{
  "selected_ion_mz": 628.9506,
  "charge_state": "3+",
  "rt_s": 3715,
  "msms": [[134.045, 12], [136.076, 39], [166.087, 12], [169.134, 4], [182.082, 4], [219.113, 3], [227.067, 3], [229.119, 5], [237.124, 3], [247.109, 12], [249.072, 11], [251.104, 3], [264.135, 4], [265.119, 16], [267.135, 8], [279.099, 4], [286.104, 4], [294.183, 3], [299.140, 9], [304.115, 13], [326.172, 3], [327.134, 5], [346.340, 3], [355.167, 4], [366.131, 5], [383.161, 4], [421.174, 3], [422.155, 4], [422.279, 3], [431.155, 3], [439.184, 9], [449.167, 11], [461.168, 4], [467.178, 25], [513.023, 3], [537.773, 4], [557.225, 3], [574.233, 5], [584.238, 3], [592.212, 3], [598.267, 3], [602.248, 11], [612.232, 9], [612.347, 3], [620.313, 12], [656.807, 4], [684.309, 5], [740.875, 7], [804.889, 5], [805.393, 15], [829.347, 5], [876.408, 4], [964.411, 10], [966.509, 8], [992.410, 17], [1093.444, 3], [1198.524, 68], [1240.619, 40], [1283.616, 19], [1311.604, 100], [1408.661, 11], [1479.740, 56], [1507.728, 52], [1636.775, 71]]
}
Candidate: REPWDGRDGELPVEDD (90%)
Modifications: none | Calculated monoisotopic mass: 1883.8286 Da | Precursor error: +0.7 ppm | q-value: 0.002 | Protein: Protein disulfide-isomerase A6 (PDIA6, Q15084) | Taxon: Homo sapiens
Matched peaks:
1311.604,b(11)
1636.775,b(14)
1198.524,b(10)
1479.740,a(13)
1507.728,b(13)
1283.616,a(11)
134.045,y(1)
1408.661,b(12)
249.072,y(2)
684.309,b(5)
574.233,y(5)
229.119,VE internal
876.408,b(15)^2
326.172,PVE internal

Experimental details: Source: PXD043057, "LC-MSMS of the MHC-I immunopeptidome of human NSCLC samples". The sample under study is from Homo sapiens. Sample details: material: lung tumor tissue; clinical group: non-small cell lung carcinoma; extract: MHC class I immunoprecipitation (W6/32), eluted peptides. Digestion protocol: none (no protease). The peptides were measured on orbitrap.